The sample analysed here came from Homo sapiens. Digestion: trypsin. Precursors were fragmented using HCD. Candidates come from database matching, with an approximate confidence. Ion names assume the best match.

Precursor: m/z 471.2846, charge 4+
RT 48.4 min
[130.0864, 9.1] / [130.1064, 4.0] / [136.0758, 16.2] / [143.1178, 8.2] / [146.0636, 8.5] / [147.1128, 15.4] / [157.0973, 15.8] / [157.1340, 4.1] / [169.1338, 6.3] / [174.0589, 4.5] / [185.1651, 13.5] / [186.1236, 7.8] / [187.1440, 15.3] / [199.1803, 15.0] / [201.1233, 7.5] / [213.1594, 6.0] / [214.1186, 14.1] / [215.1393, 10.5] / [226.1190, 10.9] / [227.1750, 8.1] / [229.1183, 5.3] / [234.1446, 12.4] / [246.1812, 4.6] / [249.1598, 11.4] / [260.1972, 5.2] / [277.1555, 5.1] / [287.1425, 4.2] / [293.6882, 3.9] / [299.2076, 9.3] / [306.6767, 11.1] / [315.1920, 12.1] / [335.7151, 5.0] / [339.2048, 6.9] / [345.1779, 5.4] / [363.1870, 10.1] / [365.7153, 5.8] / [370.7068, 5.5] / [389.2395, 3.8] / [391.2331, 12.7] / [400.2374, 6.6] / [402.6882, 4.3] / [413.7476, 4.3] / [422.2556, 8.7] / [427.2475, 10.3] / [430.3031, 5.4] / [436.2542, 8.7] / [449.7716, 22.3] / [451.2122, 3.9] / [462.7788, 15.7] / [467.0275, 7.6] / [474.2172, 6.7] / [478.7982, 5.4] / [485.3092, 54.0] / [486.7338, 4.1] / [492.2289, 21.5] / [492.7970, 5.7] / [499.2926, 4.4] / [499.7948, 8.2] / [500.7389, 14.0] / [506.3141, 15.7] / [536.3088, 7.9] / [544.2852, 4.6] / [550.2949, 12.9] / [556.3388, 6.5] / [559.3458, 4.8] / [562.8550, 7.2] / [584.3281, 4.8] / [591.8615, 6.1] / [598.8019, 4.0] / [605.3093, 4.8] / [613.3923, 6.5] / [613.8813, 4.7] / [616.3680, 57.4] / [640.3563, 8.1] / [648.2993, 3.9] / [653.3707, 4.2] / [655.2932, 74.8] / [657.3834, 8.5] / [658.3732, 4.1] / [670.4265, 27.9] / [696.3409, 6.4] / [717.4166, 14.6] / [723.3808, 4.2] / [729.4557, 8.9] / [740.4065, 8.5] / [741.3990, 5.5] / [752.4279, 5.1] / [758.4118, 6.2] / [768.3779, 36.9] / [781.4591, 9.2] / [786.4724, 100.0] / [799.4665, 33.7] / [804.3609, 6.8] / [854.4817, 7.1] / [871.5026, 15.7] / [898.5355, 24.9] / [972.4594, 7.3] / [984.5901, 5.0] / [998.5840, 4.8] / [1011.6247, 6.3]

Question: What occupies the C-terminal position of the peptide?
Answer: Lysine, i.e. K.

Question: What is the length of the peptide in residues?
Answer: 16 residues long.

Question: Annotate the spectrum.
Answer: 130.0864 is y1-NH3, 147.1128 is y1, 260.1972 is y2, 335.7151 is y6(2+), 339.2048 is internal PQI, 370.7068 is b6-H2O(2+), 391.2331 is y7-H2O(2+), 400.2374 is y7(2+), 427.2475 is b7-H2O(2+), 436.2542 is b7(2+), 449.7716 is y8(2+), 467.0275 is p-NH3(4+), 485.3092 is y4, 492.7970 is b8(2+), 506.3141 is y9(2+), 544.2852 is b4, 562.8550 is y10(2+), 670.4265 is y6, 740.4065 is b6-H2O, 758.4118 is b6, 781.4591 is y7-H2O, 799.4665 is y7, 854.4817 is b7-NH3, 871.5026 is b7, 898.5355 is y8, 984.5901 is b8, 1011.6247 is y9

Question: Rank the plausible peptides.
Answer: (+43.01)-KRESLTLIVEGKPQIK - 0.99

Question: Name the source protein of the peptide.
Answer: CD166 antigen (ALCAM, Q13740), residues 404 to 419.

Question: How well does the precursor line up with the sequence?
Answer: The calculated m/z is 471.2835, so the error is +2.4 ppm.